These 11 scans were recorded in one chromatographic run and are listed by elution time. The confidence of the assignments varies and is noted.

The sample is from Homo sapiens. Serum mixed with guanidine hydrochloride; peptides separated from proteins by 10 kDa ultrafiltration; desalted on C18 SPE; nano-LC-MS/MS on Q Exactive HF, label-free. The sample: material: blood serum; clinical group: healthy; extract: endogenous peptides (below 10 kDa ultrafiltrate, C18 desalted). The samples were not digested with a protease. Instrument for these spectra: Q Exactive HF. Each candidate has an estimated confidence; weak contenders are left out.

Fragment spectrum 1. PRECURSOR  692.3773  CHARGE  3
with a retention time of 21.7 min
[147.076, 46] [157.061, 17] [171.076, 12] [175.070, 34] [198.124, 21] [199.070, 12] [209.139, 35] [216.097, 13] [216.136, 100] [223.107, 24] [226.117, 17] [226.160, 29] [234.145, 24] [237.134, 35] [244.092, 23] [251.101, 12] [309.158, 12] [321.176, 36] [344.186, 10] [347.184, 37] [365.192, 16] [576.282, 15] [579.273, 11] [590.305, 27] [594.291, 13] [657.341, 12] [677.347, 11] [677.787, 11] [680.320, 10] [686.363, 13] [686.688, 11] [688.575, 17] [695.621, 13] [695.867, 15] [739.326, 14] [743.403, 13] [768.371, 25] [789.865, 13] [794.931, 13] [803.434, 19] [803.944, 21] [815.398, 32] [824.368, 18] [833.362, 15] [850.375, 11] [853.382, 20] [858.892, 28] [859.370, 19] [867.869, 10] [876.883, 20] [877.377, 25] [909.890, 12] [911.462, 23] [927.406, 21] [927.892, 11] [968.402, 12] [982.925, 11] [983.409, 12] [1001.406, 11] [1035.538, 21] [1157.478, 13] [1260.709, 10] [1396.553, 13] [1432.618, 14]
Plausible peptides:
1) HVQPQPQPKPQVQLHVQS, strong
Bonds covered: 7 of 17 | Protein match: Zyxin (ZYX, Q15942) | Species: Homo sapiens | Precursor neutral mass: 2074.110 Da
Interpreted peaks: 1035.54: y9, 1260.71: y11, 743.40: y13++, 237.13: b2, 365.19: b3, 590.31: b5, 344.19: b6++, 803.43: b14++, 216.10: y2-H2O, 347.18: b3-H2O, 794.93: b14-NH3++, 209.14: a2, 686.36: precursor-H2O+++, 686.69: precursor-NH3+++

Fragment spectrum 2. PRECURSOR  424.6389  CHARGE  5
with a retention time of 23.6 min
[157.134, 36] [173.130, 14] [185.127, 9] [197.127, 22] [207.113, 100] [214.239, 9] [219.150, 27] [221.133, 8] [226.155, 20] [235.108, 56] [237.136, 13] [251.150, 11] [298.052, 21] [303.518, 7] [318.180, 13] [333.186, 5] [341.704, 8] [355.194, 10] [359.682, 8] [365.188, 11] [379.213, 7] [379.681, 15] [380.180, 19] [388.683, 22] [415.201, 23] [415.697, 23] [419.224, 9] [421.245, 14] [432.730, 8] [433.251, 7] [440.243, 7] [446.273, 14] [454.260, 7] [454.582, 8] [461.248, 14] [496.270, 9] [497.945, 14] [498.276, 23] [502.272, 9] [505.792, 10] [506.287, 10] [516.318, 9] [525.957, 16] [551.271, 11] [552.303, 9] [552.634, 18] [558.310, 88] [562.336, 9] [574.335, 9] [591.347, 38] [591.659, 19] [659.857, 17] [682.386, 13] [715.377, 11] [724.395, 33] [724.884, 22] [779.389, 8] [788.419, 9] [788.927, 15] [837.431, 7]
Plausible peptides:
1) ISFVPKETGEHLVHVKKNG, strong
Bonds covered: 8 of 18 | Protein match: Filamin-A (FLNA, P21333) | Species: Homo sapiens | Precursor neutral mass: 2118.158 Da
Interpreted peaks: 318.18: y3, 446.27: y4, 682.39: y6, 341.70: y6++, 516.32: y9++, 659.86: y12++, 440.24: y12+++, 724.40: y13++, 788.42: y14++, 525.96: y14+++, 558.31: y15+++, 333.19: y6-NH3++, 715.38: y13-H2O++, 173.13: a2, 788.93: y14++ 13C

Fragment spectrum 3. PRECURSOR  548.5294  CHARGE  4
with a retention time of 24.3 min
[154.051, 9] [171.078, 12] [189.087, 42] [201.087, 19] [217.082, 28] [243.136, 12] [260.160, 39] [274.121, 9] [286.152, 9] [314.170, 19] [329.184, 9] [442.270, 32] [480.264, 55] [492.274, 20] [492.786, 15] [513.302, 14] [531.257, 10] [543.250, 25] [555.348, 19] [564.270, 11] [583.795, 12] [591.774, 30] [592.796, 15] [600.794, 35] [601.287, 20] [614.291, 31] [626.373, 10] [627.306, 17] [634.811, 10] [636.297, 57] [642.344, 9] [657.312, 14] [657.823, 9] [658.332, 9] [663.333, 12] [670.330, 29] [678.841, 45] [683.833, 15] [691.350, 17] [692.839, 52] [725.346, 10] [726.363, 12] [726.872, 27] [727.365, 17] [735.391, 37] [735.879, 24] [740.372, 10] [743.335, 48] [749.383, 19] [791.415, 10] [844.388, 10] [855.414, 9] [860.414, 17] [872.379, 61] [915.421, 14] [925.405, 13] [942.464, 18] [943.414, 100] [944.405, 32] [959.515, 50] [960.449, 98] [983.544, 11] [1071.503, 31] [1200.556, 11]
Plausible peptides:
1) SELTKDDAMAAVPAKVSKNSE, strong
Bonds covered: 6 of 20 | Protein match: Protein diaphanous homolog 1 (DIAPH1, O60610) | Species: Homo sapiens | Precursor neutral mass: 2190.088 Da
Interpreted peaks: 564.27: y5, 663.33: y6, 791.42: y7, 959.52: y9, 480.26: y9++, 217.08: b2, 860.41: b8, 274.12: y5-NH3++, 657.31: b6-NH3, 189.09: a2

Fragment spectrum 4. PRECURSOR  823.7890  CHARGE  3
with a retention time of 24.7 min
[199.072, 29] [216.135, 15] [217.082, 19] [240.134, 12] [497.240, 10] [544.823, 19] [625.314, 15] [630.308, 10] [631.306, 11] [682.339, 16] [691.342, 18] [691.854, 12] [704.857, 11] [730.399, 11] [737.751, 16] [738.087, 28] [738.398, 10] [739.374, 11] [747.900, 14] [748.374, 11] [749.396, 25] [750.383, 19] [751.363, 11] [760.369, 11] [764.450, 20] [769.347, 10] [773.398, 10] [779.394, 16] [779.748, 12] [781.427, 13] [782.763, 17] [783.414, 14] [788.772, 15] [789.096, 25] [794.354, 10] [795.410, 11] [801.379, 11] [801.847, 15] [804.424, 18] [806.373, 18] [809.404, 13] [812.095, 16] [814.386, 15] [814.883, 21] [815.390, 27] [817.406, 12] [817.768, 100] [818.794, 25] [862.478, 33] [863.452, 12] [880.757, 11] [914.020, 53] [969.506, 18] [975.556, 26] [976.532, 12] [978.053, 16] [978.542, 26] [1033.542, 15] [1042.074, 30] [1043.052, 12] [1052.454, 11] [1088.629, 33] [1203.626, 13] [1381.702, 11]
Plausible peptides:
1) EEKQQPLREKDIIIKREMVS, strong
Bonds covered: 8 of 19 | Protein match: Protein diaphanous homolog 1 (DIAPH1, O60610) | Species: Homo sapiens | Precursor neutral mass: 2468.345 Da
Interpreted peaks: 749.40: y6, 862.48: y7, 975.56: y8, 1088.63: y9, 544.82: y9++, 914.02: y15++, 978.05: y16++, 1042.07: y17++, 737.75: y18+++, 1381.70: b11, 691.34: b11++, 747.90: b12++, 804.42: b13++, 497.24: b4-H2O, 625.31: b10-NH3++, 682.34: b11-H2O++, 739.37: b12-NH3++, 817.77: precursor-H2O+++, 738.09: y18+++ 13C

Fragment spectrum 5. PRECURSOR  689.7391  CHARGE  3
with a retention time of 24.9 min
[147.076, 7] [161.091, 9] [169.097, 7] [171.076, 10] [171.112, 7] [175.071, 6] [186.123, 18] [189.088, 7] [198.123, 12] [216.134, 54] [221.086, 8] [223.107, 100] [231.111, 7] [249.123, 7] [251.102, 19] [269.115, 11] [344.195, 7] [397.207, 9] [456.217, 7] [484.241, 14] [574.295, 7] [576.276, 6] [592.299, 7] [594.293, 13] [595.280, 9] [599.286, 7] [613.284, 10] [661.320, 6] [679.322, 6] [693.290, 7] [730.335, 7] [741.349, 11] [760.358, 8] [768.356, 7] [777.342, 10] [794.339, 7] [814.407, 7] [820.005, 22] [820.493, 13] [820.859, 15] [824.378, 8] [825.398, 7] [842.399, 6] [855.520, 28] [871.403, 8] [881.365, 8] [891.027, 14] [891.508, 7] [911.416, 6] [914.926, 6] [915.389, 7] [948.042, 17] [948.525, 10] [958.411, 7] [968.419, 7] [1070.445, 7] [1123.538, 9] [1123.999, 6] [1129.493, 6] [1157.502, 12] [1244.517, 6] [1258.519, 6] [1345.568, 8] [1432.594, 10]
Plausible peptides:
1) ATNAAAQNAIKKKLVQRLE, weak
Precursor neutral mass: 2066.195 Da
Interpreted peaks: 820.01: y14++, 855.52: y15++, 891.03: y16++

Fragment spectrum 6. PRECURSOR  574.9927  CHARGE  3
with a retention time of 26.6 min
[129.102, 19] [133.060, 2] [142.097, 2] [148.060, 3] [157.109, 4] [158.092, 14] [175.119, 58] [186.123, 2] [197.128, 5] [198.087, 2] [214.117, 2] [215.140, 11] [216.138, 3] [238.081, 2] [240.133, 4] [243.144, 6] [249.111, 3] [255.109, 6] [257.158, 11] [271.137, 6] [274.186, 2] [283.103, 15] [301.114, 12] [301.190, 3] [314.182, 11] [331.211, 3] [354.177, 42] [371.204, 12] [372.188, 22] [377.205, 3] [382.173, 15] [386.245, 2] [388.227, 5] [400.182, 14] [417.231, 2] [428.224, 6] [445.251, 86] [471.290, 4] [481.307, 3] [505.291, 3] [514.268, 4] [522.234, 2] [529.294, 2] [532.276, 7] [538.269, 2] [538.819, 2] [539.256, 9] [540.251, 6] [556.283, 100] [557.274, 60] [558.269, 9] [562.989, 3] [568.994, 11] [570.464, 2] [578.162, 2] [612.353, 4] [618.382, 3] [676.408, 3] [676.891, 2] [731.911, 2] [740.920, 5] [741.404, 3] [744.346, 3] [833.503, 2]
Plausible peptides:
1) EIEKFDKSKLKKTE, strong
Bonds covered: 11 of 13 | Precursor neutral mass: 1721.956 Da
Interpreted peaks: 148.06: y1, 249.11: y2, 377.21: y3, 505.29: y4, 618.38: y5, 833.50: y7, 481.31: y8++, 538.82: y9++, 612.35: y10++, 676.41: y11++, 740.92: y12++, 731.91: y12-H2O++, 744.35: b6-H2O, 215.14: a2, 568.99: precursor-H2O+++

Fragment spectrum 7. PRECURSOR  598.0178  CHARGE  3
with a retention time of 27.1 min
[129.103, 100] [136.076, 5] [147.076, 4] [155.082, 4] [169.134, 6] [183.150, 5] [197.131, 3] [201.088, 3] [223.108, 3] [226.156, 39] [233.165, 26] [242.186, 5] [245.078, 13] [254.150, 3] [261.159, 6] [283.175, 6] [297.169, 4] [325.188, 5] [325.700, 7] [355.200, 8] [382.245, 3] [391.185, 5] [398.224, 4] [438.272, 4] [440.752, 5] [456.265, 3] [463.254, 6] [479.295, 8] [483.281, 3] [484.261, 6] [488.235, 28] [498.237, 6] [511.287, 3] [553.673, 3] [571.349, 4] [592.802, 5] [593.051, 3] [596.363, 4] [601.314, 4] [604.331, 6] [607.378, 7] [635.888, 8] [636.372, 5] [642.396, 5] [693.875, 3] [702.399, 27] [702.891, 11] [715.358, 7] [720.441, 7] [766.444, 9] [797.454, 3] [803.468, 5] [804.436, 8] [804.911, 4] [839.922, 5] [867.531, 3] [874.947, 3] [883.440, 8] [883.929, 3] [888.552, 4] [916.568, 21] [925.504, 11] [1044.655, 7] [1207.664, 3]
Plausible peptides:
1) FLKPVGPKPINLPKED, very strong
Bonds covered: 9 of 15 | Protein match: FYN-binding protein 1 (FYB1, O15117) | Species: Homo sapiens | Precursor neutral mass: 1791.032 Da
Interpreted peaks: 391.19: y3, 488.24: y4, 601.31: y5, 715.36: y6, 925.50: y8, 463.25: y8++, 1207.66: y11, 604.33: y11++, 702.40: y13++, 766.44: y14++, 261.16: b2, 642.40: b6, 867.53: b8, 596.36: b11++, 245.08: y2-H2O, 693.88: y13-NH3++, 233.17: a2, 254.15: int(PVG), 283.18: int(GPK), 325.19: int(PIN), 382.25: int(KPVG), 438.27: int(PINL), 479.30: int(PVGPK)

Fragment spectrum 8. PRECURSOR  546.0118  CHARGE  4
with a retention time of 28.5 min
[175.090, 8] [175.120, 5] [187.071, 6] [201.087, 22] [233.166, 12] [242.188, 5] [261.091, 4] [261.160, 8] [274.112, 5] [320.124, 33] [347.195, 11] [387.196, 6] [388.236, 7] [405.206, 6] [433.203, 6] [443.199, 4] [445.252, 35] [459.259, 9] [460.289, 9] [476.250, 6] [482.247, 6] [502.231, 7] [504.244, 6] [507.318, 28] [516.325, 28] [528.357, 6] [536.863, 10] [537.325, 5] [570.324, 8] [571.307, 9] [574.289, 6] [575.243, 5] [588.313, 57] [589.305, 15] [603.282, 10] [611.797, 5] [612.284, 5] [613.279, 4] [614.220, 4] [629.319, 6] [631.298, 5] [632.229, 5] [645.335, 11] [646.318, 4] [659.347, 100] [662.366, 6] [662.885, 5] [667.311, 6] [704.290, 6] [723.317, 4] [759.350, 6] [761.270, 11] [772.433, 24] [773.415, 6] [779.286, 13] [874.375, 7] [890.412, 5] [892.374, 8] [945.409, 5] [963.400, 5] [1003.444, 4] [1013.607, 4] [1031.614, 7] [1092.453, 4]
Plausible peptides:
1) AMKDEEKMEIQEMQLKEA, moderate
2) AMKDEEKMELQEMQLKEA, very weak
The I/L forms fit the peaks equally well.
Precursor neutral mass: 2180.018 Da
Interpreted peaks (top candidate): 347.20: y3, 575.24: b5, 704.29: b6, 1092.45: b9, 603.28: b10++, 667.31: b11++, 612.28: b15+++, 201.09: y2-H2O, 570.32: y5-H2O, 571.31: y5-NH3, 945.41: b8-H2O, 723.32: b12-NH3++, 175.09: a2

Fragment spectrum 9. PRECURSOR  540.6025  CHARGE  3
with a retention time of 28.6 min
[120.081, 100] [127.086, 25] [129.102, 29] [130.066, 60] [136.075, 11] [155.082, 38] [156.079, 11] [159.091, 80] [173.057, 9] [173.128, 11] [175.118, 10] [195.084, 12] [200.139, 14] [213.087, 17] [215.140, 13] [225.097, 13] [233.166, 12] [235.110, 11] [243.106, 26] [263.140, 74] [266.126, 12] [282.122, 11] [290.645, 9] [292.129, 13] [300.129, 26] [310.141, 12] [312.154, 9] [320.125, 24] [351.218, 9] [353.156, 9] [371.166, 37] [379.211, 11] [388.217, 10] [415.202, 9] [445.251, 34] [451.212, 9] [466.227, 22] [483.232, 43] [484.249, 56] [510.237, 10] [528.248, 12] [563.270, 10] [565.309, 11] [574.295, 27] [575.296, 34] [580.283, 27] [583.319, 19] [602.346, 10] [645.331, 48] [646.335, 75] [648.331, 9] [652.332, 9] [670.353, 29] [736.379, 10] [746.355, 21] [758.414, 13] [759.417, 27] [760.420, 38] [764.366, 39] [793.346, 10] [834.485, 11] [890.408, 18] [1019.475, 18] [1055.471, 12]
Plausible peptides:
1) NPRDPPSWSVLAGHS, very strong
Bonds covered: 9 of 14 | Protein match: Talin-1 (TLN1, Q9Y490) | Species: Homo sapiens | Precursor neutral mass: 1618.786 Da
Interpreted peaks: 243.11: y2, 300.13: y3, 371.17: y4, 484.25: y5, 583.32: y6, 670.35: y7, 483.23: b4, 580.28: b5, 290.65: b5++, 764.37: b7, 225.10: y2-H2O, 282.12: y3-H2O, 353.16: y4-H2O, 565.31: y6-H2O, 652.33: y7-H2O, 746.36: b7-H2O, 1019.48: b9-H2O, 510.24: b9-H2O++, 266.13: int(AGH), 310.14: int(DPP), 159.09: W immonium

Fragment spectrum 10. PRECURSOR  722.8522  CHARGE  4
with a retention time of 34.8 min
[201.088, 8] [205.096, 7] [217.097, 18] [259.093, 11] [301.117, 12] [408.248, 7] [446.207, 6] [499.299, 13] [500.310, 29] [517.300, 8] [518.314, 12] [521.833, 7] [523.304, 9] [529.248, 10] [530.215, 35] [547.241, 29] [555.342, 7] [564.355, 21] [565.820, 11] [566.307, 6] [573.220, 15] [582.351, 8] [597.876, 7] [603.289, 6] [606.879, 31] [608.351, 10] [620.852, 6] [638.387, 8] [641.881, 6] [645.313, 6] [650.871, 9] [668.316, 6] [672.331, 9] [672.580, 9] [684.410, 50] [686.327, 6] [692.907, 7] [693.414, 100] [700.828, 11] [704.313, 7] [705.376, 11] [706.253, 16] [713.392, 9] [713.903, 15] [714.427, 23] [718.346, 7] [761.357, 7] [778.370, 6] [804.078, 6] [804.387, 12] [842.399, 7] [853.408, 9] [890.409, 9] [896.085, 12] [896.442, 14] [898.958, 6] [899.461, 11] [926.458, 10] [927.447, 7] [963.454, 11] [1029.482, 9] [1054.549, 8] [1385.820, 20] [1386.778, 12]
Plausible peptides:
1) AMKDEEKMEIQEMQLKEAKHIAEE, strong
Bonds covered: 8 of 23 | Protein match: Tropomyosin alpha-4 chain (TPM4, P67936) | Species: Homo sapiens | Precursor neutral mass: 2887.380 Da
Interpreted peaks: 926.46: y8, 1054.55: y9, 898.96: y15++, 686.33: y17+++, 853.41: y21+++, 672.33: y22++++, 446.21: b4, 603.29: b10++, 259.09: y2-H2O, 718.35: precursor-H2O++++, 672.58: y22++++ 13C, 899.46: y15++ 13C

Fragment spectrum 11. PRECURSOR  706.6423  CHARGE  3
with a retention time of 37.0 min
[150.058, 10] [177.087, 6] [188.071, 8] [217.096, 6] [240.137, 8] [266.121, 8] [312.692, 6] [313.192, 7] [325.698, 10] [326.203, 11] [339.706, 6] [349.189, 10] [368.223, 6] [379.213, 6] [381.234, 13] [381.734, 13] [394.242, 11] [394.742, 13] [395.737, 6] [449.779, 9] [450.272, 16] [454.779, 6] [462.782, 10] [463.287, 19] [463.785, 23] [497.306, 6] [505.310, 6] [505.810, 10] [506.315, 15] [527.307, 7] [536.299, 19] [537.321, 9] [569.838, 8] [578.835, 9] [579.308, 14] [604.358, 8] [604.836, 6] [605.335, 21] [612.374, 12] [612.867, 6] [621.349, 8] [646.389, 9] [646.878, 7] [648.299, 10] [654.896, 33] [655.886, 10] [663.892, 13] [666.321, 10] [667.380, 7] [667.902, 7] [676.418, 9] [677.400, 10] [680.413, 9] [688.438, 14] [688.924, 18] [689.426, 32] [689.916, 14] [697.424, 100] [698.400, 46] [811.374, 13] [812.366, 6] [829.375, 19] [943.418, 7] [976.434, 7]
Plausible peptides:
1) HQIAESYFQEEDYEKAM, strong
Bonds covered: 7 of 16 | Protein match: Consortin (CNST, Q6PJW8) | Species: Homo sapiens | Precursor neutral mass: 2116.905 Da
Interpreted peaks: 150.06: y1, 349.19: y3, 266.12: b2, 379.21: b3, 666.32: b6, 829.38: b7, 976.43: b8, 648.30: b6-H2O, 811.37: b7-H2O, 812.37: b7-NH3